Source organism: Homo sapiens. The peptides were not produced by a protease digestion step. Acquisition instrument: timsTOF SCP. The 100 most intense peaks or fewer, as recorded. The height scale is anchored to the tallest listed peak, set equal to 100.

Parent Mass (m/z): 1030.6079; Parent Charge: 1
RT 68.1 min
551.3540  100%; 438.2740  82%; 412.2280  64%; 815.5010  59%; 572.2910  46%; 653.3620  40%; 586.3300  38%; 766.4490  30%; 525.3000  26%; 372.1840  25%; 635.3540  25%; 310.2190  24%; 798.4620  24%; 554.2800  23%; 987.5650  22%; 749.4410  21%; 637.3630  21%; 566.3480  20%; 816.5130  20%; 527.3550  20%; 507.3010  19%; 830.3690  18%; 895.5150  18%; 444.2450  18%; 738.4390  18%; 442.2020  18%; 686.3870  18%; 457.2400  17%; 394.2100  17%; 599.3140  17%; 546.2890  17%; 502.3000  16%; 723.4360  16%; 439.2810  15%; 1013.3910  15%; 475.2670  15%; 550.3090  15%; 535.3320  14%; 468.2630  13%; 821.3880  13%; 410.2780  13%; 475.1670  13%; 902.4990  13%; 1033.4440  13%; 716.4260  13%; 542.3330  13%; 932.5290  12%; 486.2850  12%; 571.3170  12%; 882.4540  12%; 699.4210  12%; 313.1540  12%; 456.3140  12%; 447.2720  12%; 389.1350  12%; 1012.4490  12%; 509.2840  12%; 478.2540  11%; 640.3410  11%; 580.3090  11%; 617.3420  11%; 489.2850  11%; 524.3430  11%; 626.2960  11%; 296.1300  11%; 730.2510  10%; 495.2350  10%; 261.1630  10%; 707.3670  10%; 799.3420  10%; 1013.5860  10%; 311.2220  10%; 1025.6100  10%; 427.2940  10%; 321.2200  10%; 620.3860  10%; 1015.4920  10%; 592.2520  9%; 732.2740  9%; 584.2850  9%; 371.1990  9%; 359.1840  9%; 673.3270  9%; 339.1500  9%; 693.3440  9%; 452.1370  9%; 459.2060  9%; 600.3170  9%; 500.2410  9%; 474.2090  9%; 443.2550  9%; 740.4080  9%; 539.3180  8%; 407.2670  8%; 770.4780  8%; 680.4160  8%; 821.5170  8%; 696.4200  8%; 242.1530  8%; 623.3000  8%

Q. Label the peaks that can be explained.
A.
| m/z | ion |
|---|---|
| 551.35 | PVLQI internal |
| 438.27 | QPVL internal |
| 412.23 | b4 |
| 815.50 | y7 |
| 653.36 | b6 |
| 766.45 | b7 |
| 525.30 | b5 |
| 635.35 | b6-H2O |
| 798.46 | y7-NH3 |
| 749.44 | b7-NH3 |
| 816.51 | y7 13C |
| 507.30 | b5-H2O |
| 895.52 | b8-H2O |
| 394.21 | b4-H2O |
| 502.30 | LQIF internal |
| 439.28 | QPVL internal 13C |
| 313.15 | b3 |
| 489.29 | y4-NH3 |
| 1013.59 | precursor-NH3 |

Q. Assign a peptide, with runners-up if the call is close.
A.
1. SQPVLQIFV - 0.99